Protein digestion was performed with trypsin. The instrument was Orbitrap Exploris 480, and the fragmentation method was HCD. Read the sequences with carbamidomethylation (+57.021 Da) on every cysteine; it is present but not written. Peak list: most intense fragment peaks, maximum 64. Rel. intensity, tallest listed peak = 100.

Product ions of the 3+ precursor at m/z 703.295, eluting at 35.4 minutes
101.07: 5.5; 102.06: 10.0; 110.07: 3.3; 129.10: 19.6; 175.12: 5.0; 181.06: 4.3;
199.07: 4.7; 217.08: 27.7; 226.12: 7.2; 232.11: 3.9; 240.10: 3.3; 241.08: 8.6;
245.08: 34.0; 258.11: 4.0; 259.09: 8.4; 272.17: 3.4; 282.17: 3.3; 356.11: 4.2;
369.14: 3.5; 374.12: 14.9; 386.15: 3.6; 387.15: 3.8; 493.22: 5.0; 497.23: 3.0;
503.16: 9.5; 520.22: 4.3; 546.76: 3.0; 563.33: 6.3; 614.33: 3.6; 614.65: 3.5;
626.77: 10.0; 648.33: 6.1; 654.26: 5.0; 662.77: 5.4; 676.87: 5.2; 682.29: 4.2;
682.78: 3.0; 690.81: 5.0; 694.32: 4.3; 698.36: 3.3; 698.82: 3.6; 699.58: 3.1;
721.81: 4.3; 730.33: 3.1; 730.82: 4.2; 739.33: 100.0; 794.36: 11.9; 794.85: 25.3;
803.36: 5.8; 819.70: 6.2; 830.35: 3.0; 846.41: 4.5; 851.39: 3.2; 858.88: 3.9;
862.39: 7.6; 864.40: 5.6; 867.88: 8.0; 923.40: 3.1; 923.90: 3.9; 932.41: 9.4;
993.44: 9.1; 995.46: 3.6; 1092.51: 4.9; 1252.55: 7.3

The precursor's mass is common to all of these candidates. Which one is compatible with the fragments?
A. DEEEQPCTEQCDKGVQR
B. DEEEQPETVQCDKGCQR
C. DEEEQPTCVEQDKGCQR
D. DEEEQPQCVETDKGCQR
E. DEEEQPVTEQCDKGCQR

Select D (DEEEQPQCVETDKGCQR). Ion matches (b and y): 9 for A, 13 for B, 12 for C, 17 for D and 13 for E.

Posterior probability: 99%
Ion assignments: 175.12 (y1) | 648.33 (y5) | 864.40 (y7) | 993.44 (y8) | 497.23 (y8++) | 1092.51 (y9) | 546.76 (y9++) | 1252.55 (y10) | 626.77 (y10++) | 690.81 (y11++) | 739.33 (y12++) | 803.36 (y13++) | 867.88 (y14++) | 932.41 (y15++) | 245.08 (b2) | 374.12 (b3) | 503.16 (b4) | 682.29 (y11-NH3++) | 730.33 (y12-H2O++) | 730.82 (y12-NH3++) | 794.36 (y13-H2O++) | 794.85 (y13-NH3++) | 858.88 (y14-H2O++) | 923.40 (y15-H2O++) | 923.90 (y15-NH3++) | 356.11 (b3-H2O) | 217.08 (a2) | 226.12 (int QP) | 240.10 (int EQ-H2O) | 241.08 (int EE-H2O) | 258.11 (int EQ) | 259.09 (int EE) | 369.14 (int EEQ-H2O) | 386.15 (int PQC) | 387.15 (int EEQ) | 101.07 (imm Q) | 102.06 (imm E)